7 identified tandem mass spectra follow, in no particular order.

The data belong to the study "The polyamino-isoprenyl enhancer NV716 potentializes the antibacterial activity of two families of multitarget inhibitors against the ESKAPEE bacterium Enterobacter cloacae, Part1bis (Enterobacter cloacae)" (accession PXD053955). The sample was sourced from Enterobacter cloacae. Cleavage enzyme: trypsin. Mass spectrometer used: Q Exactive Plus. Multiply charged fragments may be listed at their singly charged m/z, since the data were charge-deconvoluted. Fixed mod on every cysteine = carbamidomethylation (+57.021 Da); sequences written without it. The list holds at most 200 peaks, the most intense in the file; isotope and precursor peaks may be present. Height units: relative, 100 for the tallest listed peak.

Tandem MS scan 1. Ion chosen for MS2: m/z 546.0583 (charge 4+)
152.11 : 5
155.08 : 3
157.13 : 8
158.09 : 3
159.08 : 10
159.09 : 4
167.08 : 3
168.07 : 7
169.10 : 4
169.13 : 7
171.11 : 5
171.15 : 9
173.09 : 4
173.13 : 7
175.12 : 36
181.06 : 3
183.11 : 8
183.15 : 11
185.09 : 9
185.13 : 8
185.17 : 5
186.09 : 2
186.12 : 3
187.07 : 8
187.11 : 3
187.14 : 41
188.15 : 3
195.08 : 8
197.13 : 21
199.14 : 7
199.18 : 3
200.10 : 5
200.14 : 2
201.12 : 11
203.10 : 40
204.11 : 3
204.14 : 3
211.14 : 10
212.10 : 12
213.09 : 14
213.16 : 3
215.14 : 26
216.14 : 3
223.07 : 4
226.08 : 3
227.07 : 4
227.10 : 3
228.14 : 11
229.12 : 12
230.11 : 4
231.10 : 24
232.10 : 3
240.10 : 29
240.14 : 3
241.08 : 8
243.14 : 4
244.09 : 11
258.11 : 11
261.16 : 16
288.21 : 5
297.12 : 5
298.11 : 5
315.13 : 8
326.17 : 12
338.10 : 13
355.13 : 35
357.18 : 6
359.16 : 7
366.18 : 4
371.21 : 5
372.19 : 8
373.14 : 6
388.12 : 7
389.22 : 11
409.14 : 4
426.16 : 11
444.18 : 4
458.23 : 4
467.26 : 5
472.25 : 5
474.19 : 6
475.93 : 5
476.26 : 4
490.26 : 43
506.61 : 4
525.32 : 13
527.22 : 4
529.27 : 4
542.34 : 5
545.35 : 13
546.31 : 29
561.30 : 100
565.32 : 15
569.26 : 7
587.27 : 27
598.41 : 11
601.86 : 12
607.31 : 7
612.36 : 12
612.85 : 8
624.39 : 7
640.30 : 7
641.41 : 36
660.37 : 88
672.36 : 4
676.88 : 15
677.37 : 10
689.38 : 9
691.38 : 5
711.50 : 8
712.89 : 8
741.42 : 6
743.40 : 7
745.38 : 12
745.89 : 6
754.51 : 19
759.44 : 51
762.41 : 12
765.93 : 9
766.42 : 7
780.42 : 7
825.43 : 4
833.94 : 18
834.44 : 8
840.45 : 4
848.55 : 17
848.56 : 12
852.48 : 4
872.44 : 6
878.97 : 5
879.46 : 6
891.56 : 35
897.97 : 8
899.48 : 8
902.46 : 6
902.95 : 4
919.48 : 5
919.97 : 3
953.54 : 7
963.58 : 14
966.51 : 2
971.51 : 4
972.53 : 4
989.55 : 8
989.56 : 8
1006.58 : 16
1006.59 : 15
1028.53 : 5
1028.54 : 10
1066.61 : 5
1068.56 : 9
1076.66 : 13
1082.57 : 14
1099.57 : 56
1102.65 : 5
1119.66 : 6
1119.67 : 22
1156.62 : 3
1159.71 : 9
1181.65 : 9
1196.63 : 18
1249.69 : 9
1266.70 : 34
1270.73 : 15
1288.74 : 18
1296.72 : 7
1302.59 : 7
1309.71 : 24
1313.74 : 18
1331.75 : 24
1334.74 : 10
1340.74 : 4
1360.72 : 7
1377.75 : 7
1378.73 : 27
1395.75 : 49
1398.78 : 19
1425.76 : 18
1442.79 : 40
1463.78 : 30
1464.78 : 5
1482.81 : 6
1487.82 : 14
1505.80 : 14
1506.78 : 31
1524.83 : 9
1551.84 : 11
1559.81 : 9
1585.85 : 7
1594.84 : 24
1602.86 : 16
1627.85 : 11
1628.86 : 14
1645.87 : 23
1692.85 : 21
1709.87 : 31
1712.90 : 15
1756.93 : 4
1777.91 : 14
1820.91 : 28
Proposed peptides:
#1 GAVETAEKLEAPLIVVATQGGK, 0.99
PTMs: none | Formula: C96H165N25O32
Explained peaks: y2 at 204.14, y3 at 261.16, y4 at 389.22, y5 at 490.26, y6 at 561.30, y7 at 660.37, y8 at 759.44, b3 at 228.14, b4 at 357.18, b5 at 458.23, b6 at 529.27, b9 at 899.48, b10 at 1028.54, b11 at 1099.57, b12 at 1196.63, b13 at 1309.71, b20^2+ at 989.55, y2-H2O at 186.12, y2-NH3 at 187.11, y4-H2O at 371.21, y4-NH3 at 372.19, y5-H2O at 472.25, y8-H2O at 741.42, b7-H2O at 640.30, a3 at 200.14

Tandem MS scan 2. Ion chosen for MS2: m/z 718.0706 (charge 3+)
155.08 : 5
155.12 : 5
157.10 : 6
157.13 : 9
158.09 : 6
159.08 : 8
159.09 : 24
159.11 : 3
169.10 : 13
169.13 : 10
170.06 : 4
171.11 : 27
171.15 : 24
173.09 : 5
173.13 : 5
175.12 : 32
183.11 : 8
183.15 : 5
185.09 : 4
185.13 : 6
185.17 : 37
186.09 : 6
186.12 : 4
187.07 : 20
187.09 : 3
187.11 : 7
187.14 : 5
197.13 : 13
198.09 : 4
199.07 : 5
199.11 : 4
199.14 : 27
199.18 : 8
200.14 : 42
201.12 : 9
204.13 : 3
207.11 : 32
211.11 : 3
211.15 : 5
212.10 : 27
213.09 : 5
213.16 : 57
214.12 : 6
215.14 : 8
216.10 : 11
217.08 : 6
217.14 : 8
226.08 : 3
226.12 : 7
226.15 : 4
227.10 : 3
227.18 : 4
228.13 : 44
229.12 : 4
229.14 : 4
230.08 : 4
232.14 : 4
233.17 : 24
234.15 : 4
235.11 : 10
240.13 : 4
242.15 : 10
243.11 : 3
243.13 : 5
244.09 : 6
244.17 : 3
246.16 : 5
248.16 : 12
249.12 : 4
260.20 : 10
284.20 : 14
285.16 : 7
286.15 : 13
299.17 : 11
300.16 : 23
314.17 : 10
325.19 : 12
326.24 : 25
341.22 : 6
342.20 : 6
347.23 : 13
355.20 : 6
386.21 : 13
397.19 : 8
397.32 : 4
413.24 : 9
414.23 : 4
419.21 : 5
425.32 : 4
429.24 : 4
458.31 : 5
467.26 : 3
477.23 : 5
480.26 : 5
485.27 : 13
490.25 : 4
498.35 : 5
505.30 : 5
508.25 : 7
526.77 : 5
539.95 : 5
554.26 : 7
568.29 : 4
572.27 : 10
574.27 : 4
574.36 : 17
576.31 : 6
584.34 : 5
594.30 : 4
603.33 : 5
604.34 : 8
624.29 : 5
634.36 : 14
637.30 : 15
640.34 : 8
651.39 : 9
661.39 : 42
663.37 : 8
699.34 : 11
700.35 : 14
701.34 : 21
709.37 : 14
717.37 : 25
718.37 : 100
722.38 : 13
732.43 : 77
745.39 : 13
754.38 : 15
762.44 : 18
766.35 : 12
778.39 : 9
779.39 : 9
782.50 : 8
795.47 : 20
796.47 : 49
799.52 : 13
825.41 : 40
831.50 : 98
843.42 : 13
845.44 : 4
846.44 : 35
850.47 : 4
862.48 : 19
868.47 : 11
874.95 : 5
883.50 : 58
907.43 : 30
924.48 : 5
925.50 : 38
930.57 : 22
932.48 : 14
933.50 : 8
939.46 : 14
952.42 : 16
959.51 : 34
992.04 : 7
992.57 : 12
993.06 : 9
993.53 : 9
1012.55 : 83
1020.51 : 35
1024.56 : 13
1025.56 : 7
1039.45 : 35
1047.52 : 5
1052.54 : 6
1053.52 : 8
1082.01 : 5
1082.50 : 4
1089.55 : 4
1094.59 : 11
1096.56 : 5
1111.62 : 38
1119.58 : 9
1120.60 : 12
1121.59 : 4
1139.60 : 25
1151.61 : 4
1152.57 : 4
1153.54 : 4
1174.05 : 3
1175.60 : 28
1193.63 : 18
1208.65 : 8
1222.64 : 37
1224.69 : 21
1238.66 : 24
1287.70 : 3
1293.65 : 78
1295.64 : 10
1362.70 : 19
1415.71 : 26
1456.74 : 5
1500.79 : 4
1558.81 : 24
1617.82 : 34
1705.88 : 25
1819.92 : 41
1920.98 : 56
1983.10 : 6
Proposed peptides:
#1 AVINPGVTIGDNAVVASGAVVTK, 0.90
PTMs: none | Formula: C94H162N26O31 | Organism: Enterobacter cloacae
Explained peaks: y2 at 248.16, y3 at 347.23, y6 at 574.36, y7 at 661.39, y8 at 732.43, y9 at 831.50, y10 at 930.57, y14 at 1287.70, b2 at 171.11, b3 at 284.20, b7 at 651.39, b12 at 1151.61, b13 at 1222.64, y4-NH3^2+ at 215.14, b7-NH3 at 634.36

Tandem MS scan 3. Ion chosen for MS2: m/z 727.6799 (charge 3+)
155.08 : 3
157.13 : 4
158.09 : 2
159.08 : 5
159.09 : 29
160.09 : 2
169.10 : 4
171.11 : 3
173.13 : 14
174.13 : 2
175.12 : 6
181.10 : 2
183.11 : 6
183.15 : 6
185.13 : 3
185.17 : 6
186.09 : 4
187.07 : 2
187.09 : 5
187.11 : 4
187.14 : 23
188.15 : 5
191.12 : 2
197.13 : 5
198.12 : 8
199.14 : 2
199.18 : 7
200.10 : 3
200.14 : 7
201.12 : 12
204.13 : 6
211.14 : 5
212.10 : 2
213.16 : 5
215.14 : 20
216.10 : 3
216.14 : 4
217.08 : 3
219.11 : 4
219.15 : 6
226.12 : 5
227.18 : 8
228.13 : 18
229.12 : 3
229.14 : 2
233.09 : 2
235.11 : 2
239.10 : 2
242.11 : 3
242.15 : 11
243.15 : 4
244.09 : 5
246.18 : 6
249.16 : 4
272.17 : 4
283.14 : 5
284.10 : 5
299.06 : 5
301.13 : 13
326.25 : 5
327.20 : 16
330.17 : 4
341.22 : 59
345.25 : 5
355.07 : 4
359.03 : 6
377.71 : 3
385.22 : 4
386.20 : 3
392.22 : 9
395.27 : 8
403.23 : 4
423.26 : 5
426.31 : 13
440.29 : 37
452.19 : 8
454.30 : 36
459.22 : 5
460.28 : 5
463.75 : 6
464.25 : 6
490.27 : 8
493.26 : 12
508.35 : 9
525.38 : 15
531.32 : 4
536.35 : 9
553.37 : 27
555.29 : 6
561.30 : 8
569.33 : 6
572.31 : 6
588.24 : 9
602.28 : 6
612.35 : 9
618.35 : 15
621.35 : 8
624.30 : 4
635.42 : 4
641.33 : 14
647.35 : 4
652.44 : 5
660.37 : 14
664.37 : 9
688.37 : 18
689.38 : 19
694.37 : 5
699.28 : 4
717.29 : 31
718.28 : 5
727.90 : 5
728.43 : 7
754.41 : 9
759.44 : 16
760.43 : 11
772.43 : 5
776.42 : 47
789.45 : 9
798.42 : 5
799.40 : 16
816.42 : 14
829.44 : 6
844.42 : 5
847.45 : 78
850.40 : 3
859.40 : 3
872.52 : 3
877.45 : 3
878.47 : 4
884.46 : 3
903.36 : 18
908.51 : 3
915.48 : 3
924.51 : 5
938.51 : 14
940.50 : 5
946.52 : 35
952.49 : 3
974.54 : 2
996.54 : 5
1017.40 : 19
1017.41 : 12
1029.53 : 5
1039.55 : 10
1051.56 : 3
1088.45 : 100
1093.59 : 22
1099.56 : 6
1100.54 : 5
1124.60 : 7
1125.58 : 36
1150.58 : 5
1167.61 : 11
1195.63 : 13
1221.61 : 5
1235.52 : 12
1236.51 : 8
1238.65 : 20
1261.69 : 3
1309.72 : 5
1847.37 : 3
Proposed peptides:
#1 HYSAEEWNAFVASASADVVK, 0.99
PTMs: none | Formula: C98H141N25O32 | Organism: Enterobacter cloacae
Explained peaks: y2 at 246.18, y3 at 345.25, y3^2+ at 173.13, y4 at 460.28, y5 at 531.32, y6 at 618.35, y7 at 689.38, y8 at 776.42, y9 at 847.45, y10 at 946.52, y11 at 1093.59, b2 at 301.13, b5 at 588.24, b6 at 717.29, b7 at 903.36, b7^2+ at 452.19, b8 at 1017.40, b9 at 1088.45, b10 at 1235.52, y9-H2O at 829.44, b6-H2O at 699.28, imm(W) at 159.09, imm(W) iso1 at 160.09

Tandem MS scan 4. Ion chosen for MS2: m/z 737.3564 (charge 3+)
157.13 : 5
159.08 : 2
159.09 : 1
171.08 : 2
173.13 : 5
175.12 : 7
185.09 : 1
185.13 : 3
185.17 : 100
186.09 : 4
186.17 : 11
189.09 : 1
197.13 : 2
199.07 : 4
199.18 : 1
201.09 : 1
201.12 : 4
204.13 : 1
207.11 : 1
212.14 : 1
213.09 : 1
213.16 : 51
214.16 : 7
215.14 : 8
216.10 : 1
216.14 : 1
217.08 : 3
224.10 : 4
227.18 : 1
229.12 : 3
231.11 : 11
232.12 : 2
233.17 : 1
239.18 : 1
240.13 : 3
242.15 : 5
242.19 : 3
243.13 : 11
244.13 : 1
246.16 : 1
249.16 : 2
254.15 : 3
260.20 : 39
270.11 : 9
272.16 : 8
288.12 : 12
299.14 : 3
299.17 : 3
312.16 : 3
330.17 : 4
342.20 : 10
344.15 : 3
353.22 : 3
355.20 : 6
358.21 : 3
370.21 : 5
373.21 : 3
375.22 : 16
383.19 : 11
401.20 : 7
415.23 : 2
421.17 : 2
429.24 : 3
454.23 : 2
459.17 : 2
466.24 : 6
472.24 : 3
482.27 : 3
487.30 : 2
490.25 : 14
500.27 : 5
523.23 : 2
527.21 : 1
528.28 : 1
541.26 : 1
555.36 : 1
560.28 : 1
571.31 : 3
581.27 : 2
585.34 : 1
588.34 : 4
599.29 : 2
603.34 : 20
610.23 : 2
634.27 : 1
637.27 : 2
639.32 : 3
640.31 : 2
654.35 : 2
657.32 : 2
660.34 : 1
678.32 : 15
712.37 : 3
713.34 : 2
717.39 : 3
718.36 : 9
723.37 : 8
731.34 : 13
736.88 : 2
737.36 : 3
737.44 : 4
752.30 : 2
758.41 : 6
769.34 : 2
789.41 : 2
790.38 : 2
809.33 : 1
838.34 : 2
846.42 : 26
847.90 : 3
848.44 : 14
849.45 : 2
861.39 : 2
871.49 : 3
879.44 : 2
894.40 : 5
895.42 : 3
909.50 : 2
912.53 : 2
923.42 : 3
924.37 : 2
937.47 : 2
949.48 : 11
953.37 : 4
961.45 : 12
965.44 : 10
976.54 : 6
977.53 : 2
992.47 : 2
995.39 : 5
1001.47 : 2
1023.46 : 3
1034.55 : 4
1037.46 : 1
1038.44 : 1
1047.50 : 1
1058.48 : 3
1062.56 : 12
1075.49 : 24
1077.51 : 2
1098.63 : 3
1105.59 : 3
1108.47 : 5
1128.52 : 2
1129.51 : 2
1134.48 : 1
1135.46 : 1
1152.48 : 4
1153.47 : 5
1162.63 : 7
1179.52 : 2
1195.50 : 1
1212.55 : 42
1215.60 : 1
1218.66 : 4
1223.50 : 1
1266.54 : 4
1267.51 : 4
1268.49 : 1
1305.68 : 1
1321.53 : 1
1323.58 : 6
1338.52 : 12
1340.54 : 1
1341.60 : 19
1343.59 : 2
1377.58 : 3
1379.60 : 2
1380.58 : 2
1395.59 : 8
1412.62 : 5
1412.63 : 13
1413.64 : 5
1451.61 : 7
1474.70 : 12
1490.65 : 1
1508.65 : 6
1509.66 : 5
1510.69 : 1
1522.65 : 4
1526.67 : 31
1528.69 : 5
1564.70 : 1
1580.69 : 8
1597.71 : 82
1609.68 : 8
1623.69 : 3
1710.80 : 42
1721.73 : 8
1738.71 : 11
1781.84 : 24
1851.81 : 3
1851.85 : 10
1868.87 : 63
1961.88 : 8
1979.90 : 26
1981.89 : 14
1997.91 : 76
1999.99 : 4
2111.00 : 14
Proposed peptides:
#1 VLESAIANAEHNDGADIDDLK, 0.99
PTMs: none | Formula: C92H148N26O37 | Organism: Enterobacter cloacae
Explained peaks: y2 at 260.20, y3 at 375.22, y4 at 490.25, y5 at 603.34, y6 at 718.36, y8 at 846.42, y9 at 961.45, y10 at 1075.49, y11 at 1212.55, y12 at 1341.60, y13 at 1412.63, y14 at 1526.67, y15 at 1597.71, y16 at 1710.80, y17 at 1781.84, y18 at 1868.87, y19 at 1997.91, y20 at 2111.00, b2 at 213.16, b3 at 342.20, b5 at 500.27, y2-H2O at 242.19, y4-H2O at 472.24, y10-NH3 at 1058.48, y12-H2O at 1323.58, y14-H2O at 1508.65, y15-NH3 at 1580.69, y18-NH3 at 1851.85, y19-H2O at 1979.90, b15-H2O at 1474.70, a2 at 185.17, p^3+ at 737.36, int AI-CO at 157.13, int SA at 159.08, int AI at 185.13, int AN at 186.09, int ES-CO at 189.09, int ES-H2O at 199.07, int AE at 201.09, int DI-CO at 201.12, int LE-CO at 215.14, int ES at 217.08, int DI at 229.12, int LE at 243.13, int SAI-H2O at 254.15, int ESA-H2O at 270.11, int SAI at 272.16, int ESA at 288.12, int IAN at 299.17, int LES-H2O at 312.16, int LES at 330.17, int DID at 344.15, int AIAN at 370.21, int LESA at 401.20, int DIDD at 459.17, a2 iso1 at 186.17, b2 iso1 at 214.16, int LE-CO iso1 at 216.14, y13 iso1 at 1413.64, y14-H2O iso1 at 1509.66

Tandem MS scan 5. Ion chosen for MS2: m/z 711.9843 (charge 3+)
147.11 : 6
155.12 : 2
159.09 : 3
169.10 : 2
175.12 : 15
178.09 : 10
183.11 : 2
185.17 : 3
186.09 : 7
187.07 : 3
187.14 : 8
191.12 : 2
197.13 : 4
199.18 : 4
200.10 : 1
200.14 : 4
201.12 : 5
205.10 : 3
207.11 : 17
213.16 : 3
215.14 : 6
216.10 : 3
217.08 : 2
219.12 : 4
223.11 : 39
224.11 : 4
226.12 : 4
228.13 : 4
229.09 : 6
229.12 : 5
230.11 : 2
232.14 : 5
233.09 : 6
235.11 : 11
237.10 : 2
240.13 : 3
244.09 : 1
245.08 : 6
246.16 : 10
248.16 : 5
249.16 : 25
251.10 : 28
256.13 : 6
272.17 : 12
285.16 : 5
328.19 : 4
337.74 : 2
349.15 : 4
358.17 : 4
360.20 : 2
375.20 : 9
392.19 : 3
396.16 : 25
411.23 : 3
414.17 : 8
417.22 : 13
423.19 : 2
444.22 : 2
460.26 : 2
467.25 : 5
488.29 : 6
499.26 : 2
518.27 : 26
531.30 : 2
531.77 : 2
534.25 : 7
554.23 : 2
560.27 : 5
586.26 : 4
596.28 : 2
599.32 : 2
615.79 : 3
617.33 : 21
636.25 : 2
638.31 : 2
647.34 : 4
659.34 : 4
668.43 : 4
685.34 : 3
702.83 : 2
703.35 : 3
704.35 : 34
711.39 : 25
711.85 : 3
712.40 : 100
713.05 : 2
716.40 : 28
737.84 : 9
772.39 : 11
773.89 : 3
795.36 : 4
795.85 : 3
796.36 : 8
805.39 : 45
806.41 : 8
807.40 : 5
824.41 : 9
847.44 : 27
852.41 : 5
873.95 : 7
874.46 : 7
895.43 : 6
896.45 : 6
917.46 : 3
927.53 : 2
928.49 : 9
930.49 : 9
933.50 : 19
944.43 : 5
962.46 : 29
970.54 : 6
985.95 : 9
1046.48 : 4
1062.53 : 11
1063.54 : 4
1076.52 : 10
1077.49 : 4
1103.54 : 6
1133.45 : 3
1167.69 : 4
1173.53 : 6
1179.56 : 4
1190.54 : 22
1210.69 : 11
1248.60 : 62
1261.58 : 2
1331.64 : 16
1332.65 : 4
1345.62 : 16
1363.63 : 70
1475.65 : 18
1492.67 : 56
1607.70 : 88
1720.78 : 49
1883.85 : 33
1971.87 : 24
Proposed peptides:
#1 YSYIDENGEEKTWTGQGR picked at isotope +1, 0.90
PTMs: none | Formula: C92H133N25O34
Explained peaks: y1 at 175.12, y2 at 232.14, y3 at 360.20, y4 at 417.22, y5 at 518.27, y6 at 704.35, y7 at 805.39, y8 at 933.50, y8^2+ at 467.25, y9 at 1062.53, y9^2+ at 531.77, y11 at 1248.60, b2 at 251.10, b3 at 414.17, y11-H2O^2+ at 615.79, y12-NH3 at 1345.62, y13-NH3^2+ at 737.84, b2-H2O at 233.09, b3-H2O at 396.16, a2 at 223.11, imm(W) at 159.09, a2 iso1 at 224.11

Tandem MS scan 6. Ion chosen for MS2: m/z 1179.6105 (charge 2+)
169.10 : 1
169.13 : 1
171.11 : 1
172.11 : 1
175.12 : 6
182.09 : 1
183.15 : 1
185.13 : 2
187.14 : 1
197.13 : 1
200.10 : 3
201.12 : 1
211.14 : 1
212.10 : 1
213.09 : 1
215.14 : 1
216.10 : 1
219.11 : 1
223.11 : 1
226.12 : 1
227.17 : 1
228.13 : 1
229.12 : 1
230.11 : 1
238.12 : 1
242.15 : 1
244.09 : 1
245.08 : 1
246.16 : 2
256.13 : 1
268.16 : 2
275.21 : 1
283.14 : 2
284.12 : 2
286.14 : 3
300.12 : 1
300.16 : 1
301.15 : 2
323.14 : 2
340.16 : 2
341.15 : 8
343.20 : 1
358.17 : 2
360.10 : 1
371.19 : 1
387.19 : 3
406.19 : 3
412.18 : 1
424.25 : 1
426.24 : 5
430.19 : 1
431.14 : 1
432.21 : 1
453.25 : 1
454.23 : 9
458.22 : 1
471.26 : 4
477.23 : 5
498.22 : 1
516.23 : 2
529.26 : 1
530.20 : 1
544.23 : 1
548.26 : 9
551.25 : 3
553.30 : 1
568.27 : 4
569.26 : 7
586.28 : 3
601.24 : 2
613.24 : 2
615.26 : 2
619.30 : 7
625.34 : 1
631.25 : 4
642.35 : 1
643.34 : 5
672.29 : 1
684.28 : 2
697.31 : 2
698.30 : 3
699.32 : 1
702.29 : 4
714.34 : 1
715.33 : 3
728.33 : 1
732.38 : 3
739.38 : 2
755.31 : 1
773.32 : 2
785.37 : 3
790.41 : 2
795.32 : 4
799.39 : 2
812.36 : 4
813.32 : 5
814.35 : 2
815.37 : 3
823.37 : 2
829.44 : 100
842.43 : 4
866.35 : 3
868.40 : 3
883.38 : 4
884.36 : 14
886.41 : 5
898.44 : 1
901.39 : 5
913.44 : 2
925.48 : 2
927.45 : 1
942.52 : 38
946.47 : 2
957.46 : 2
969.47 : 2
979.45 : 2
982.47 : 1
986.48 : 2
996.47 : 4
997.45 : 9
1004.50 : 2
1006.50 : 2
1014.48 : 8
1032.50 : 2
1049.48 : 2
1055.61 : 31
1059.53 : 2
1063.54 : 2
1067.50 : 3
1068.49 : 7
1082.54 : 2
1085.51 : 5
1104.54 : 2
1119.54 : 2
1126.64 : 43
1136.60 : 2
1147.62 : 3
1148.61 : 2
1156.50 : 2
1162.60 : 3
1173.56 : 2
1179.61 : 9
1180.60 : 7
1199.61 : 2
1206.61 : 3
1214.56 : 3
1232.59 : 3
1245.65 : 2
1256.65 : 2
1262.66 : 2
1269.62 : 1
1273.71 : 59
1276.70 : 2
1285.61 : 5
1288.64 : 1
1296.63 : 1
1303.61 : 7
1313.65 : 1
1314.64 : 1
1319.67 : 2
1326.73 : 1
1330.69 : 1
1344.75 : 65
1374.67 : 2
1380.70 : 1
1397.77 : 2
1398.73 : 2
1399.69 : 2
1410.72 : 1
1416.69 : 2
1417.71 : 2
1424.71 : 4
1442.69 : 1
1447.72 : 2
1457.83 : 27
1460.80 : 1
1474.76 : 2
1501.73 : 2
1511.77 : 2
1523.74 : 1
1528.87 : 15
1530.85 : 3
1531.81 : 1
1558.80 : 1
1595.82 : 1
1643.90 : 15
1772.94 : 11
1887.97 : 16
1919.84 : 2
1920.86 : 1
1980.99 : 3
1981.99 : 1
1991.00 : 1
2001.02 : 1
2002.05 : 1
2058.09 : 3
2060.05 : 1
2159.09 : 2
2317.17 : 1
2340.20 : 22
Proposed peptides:
#1 QATGLDEDALAFALLPLAAACAR, 0.99
PTMs: only the fixed ones | Formula: C103H168N28O33S | Organism: Enterobacter cloacae
Explained peaks: y1 at 175.12, y2 at 246.16, y3 at 406.19, y4 at 477.23, y5 at 548.26, y6 at 619.30, y7 at 732.38, y8 at 829.44, y9 at 942.52, y10 at 1055.61, y11 at 1126.64, y12 at 1273.71, y13 at 1344.75, y14 at 1457.83, y15 at 1528.87, y16 at 1643.90, y17 at 1772.94, y18 at 1887.97, y20 at 2058.09, b2 at 200.10, b3 at 301.15, b5 at 471.26, b6 at 586.28, b7 at 715.33, b9 at 901.39, b10 at 1014.48, b11 at 1085.51, b12 at 1232.59, b13 at 1303.61, b2-H2O at 182.09, b3-H2O at 283.14, b3-NH3 at 284.12, b4-H2O at 340.16, b4-NH3 at 341.15, b5-H2O at 453.25, b5-NH3 at 454.23, b6-H2O at 568.27, b6-NH3 at 569.26, b7-H2O at 697.31, b7-NH3 at 698.30, b8-NH3 at 813.32, b9-H2O at 883.38, b9-NH3 at 884.36, b10-H2O at 996.47, b10-NH3 at 997.45, b11-H2O at 1067.50, b11-NH3 at 1068.49, b12-H2O at 1214.56, b13-H2O at 1285.61, b15-H2O at 1511.77, a2 at 172.11, a10 at 986.48, p^2+ at 1179.61, int GL at 171.11, int LP-CO at 183.15, int AL at 185.13, int LD-CO at 201.12, int LP at 211.14, int ATG-H2O at 212.10, int AF at 219.11, int LL at 227.17, int LD at 229.12, int ATG at 230.11, int DE at 245.08, int GLD at 286.14, int DAL at 300.16, int ATGL at 343.20, int DED at 360.10, int DALA at 371.19, int TGLD at 387.19, int PLAAA at 424.25, int DEDA at 431.14

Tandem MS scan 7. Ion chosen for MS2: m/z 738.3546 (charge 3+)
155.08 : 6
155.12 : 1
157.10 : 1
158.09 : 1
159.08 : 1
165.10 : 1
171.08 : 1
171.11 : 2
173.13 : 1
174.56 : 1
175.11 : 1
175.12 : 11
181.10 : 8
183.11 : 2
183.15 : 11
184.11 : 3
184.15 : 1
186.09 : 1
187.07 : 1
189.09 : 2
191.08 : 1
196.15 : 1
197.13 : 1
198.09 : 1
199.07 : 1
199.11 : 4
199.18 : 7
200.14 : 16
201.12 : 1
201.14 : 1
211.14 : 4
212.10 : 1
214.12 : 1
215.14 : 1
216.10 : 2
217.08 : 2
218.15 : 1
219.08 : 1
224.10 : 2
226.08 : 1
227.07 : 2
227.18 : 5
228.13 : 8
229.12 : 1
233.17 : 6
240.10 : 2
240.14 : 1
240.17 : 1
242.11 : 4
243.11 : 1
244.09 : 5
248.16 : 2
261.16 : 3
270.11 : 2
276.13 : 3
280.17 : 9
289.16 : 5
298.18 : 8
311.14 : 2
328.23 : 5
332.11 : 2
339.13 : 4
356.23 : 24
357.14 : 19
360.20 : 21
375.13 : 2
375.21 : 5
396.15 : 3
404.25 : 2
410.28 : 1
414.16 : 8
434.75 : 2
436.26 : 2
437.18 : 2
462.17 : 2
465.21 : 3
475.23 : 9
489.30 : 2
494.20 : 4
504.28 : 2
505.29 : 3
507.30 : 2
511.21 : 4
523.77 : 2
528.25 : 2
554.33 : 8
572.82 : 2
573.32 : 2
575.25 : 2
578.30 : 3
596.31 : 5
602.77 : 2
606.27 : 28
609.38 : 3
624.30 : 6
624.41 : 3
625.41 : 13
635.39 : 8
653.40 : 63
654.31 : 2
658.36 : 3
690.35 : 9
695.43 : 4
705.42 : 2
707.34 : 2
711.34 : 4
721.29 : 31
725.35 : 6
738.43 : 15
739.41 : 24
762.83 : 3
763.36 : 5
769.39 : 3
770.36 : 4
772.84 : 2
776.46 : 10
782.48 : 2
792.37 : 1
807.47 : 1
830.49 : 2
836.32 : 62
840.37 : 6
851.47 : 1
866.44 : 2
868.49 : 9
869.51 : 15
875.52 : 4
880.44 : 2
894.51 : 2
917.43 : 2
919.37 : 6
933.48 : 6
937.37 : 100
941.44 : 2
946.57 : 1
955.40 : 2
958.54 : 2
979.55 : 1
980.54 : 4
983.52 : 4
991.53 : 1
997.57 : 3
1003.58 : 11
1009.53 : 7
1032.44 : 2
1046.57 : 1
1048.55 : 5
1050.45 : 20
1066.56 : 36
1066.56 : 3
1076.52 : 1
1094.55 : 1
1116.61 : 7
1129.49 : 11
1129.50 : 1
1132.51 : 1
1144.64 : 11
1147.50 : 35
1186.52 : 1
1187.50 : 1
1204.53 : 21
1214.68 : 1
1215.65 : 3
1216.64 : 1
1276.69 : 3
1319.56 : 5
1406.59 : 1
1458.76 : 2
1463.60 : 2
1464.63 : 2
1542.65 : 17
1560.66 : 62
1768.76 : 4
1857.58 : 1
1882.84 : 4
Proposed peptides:
#1 KAGVPTVPGSDGPLTDDMDANR, 0.99
PTMs: none | Formula: C91H149N27O35S
Explained peaks: y1 at 175.12, y2 at 289.16, y3 at 360.20, y4 at 475.23, y5 at 606.27, y6 at 721.29, y7 at 836.32, y8 at 937.37, y9 at 1050.45, y10 at 1147.50, y11 at 1204.53, y11^2+ at 602.77, y12 at 1319.56, y13 at 1406.59, y15 at 1560.66, b2 at 200.14, b4 at 356.23, b6 at 554.33, b7 at 653.40, b9 at 807.47, b10 at 894.51, b11 at 1009.53, b12 at 1066.56, b14 at 1276.69, y1-NH3 at 158.09, y9-H2O at 1032.44, y10-H2O at 1129.49, y11-H2O at 1186.52, y11-NH3 at 1187.50, y15-H2O at 1542.65, b2-NH3 at 183.11, b3-NH3 at 240.14, b5-NH3 at 436.26, b7-H2O at 635.39, b12-H2O at 1048.55, a4 at 328.23, int PG at 155.08, int GV at 157.10, int DA-CO at 159.08, int PT-CO at 171.11, int TV-CO at 173.13, int PT-H2O at 181.10, int PL-CO at 183.15, int AN at 186.09, int DA at 187.07, int TD-CO at 189.09, int VP at 197.13, int TD-H2O at 199.07, int PT at 199.11, int TV at 201.12, int PL at 211.14, int LT at 215.14, int TD at 217.08, int PGS-H2O at 224.10, int AGV at 228.13, int PGS at 242.11, int DGP at 270.11, int VPT-H2O at 280.17, int VPT at 298.18, int TDD at 332.11, int PGSD at 357.14, int PGSDG at 414.16, int PGSDGP at 511.21, int PL-CO iso1 at 184.15, b2 iso1 at 201.14